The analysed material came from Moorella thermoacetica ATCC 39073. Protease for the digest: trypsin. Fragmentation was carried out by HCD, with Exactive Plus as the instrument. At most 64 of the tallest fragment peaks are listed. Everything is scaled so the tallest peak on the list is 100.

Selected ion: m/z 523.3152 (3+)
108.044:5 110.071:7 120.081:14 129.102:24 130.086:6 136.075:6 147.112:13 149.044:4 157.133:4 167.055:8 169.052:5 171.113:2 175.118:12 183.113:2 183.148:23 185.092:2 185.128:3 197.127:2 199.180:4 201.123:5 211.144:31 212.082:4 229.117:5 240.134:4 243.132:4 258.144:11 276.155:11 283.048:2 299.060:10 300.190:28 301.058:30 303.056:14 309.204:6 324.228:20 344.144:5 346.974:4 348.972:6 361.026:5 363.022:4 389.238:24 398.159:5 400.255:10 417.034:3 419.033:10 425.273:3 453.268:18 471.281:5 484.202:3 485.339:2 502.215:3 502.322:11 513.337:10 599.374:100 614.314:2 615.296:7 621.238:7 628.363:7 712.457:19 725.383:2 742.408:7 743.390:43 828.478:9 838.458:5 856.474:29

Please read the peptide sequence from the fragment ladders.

Neutral mass 1566.924 Da (precursor m/z 523.3152, 3+).

y series, read from the C-terminus, beginning at water plus a proton (19.018):
y1 147.112: +128.094 = K
y2 276.155: +129.043 = E
y3 389.238: +113.083 = L/I
y4 502.322: +113.084 = L/I
y5 599.374: +97.052 = P
y6 712.457: +113.083 = L/I
The whole peptide (MH+) lies 855.47 above the last y ion, matching residues not identified by this step

b series | from N-terminus | start H+ (1.007):
b? 400.255: +399.248 = residues not identified by this step
b? 513.337: +113.082 = L/I
b? 628.363: +115.026 = perhaps D
b? 743.390: +115.027 = D
b? 856.474: +113.084 = L/I

These steps get as far as [399.248]L[115.026]DLLPLLEK, leaving the gaps open. L stands for leucine or isoleucine, which have the same mass.

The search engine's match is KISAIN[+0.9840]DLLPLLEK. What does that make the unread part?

KISA accounts for the 399.248 gap (calc. 399.248).
N[+0.9840] accounts for the 115.026 gap (calc. 115.027).
The whole peptide comes to 1566.923 Da, against 1566.924 measured.

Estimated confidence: 99%
Assigned peaks: 129.102 = y1-H2O, 130.086 = y1-NH3, 147.112 = y1, 157.133 = int. AI-CO, 183.113 = int. IS-H2O, 183.148 = int. LP-CO, 185.128 = int. AI, 201.123 = int. IS, 211.144 = int. LP, 229.117 = int. IN[+0.9840], 243.132 = int. LE, 258.144 = y2-H2O, 276.155 = y2, 300.190 = y5++, 324.228 = int. LLP, 344.144 = int. IN[+0.9840]D, 389.238 = y3, 400.255 = b4, 453.268 = int. PLLE, 485.339 = a5, 502.322 = y4, 513.337 = b5, 599.374 = y5, 628.363 = b6, 712.457 = y6, 725.383 = b7-H2O, 743.390 = b7, 828.478 = a8, 838.458 = b8-H2O, 856.474 = b8